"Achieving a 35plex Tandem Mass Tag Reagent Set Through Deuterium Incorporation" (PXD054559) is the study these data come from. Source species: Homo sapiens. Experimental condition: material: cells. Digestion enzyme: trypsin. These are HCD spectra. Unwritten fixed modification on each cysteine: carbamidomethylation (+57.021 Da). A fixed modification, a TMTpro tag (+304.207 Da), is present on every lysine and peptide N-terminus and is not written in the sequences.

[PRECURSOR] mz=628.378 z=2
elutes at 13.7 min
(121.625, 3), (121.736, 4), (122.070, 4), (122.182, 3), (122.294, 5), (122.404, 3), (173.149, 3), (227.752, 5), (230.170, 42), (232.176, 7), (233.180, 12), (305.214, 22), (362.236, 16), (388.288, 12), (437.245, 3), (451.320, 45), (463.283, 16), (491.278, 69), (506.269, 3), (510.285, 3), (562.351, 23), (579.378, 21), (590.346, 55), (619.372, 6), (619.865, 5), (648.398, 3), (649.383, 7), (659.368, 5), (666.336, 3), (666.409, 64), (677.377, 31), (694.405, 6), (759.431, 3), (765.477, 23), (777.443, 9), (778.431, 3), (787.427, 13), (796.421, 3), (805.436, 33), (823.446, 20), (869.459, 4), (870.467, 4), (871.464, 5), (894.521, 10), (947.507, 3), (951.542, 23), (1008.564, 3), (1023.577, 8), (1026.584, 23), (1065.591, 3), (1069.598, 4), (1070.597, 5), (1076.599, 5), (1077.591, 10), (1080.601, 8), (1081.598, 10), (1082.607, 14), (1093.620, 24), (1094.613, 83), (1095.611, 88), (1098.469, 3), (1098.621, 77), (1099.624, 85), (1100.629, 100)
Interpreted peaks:
451.32  y1
579.38  y3
666.41  y4
765.48  y5
491.28  b2
590.35  b3
677.38  b4
805.44  b6
648.40  y4-H2O
649.38  y4-NH3
659.37  b4-H2O
787.43  b6-H2O
463.28  a2
562.35  a3
777.44  a6
619.37  precursor-H2O++
619.87  precursor-NH3++
305.21  whole tag
Candidate: DAVSAGK
Confidence in the match: likely
Precursor neutral mass: 1254.741 Da